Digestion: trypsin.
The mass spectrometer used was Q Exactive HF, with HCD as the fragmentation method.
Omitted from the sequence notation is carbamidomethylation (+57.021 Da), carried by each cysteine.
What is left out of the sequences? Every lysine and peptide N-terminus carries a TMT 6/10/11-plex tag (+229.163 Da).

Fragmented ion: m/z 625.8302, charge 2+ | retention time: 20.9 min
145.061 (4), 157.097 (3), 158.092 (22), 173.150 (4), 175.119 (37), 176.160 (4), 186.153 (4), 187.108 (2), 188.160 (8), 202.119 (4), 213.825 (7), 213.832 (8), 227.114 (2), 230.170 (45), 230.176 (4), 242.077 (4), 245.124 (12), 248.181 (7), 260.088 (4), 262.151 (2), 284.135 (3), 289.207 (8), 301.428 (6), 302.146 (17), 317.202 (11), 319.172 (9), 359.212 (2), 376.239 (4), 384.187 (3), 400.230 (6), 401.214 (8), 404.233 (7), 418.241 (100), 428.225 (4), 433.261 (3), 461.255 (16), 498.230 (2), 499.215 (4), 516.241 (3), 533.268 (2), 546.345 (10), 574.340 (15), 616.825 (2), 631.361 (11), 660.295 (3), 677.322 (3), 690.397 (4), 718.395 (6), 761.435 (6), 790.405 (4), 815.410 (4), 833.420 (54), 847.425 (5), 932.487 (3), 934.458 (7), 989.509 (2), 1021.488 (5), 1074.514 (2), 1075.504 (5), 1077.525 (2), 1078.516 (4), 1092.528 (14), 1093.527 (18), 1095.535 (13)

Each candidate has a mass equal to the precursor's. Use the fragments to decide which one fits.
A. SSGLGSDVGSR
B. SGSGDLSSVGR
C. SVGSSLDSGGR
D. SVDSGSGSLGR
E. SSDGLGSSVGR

A
b and y ion matches: 18 for A, 7 for B, 3 for C, 3 for D and 7 for E.

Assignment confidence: firm
Fragment annotation:
y4: 418.241
b7: 833.420
tag ion: 230.170
y1: 175.119
y1-NH3: 158.092
y3-NH3: 302.146
b3: 461.255
b4: 574.340
y2-NH3: 245.124
b5: 631.361
b1: 317.202
a4: 546.345
y3: 319.172
y4-NH3: 401.214
a1: 289.207
y10: 934.458
b2: 404.233
b6: 718.395
y4-H2O: 400.230
y9: 847.425
a6: 690.397
b7-H2O: 815.410
a2: 376.239
int. GSD: 260.088
int. GSD-H2O: 242.077
int. SG: 145.061
y8: 790.405
y7: 677.322
a3: 433.261
b8: 932.487
y5-NH3: 516.241
y7-NH3: 660.295
int. VG: 157.097
b9: 989.509
y2: 262.151
y5: 533.268
precursor-H2O^2+: 616.825